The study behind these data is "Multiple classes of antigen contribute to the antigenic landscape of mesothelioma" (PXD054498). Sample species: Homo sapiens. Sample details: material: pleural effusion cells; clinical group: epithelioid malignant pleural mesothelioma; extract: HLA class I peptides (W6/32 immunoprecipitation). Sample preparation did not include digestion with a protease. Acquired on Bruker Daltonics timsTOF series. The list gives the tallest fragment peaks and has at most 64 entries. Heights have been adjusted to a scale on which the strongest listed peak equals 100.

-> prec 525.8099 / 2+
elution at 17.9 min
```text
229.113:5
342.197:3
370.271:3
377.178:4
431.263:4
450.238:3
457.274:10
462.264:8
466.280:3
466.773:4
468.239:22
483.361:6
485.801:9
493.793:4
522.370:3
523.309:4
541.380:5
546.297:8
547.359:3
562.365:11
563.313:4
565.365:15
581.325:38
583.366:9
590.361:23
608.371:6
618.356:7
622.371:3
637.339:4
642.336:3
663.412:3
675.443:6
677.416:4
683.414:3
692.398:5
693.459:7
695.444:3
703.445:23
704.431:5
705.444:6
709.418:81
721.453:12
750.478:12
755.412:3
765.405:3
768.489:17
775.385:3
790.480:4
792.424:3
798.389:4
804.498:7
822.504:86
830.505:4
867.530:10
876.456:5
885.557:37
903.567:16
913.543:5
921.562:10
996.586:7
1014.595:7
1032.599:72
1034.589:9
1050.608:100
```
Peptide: EVIKLKGYT
P(correct): 99%
Calculated mass: 1049.6121 Da
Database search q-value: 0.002
Stretches of unproven order: K6-G7
Fragment matches: 229.113 is b(2); 342.197 is b(3); 370.271 is internal-KLK; 450.238 is y(4)-H2O; 457.274 is b(8)-H2O^2; 462.264 is internal-LKGY; 466.280 is b(8)^2; 468.239 is y(4); 483.361 is internal-IKLK; 563.313 is y(5)-H2O; 565.365 is b(5)-H2O; 581.325 is y(5); 583.366 is b(5); 692.398 is y(6)-NH3; 693.459 is b(6)-H2O; 709.418 is y(6); 750.478 is b(7)-H2O; 768.489 is b(7); 804.498 is y(7)-H2O; 822.504 is y(7); 903.567 is y(8)-H2O; 913.543 is b(8)-H2O; 921.562 is y(8); 1050.608 is prec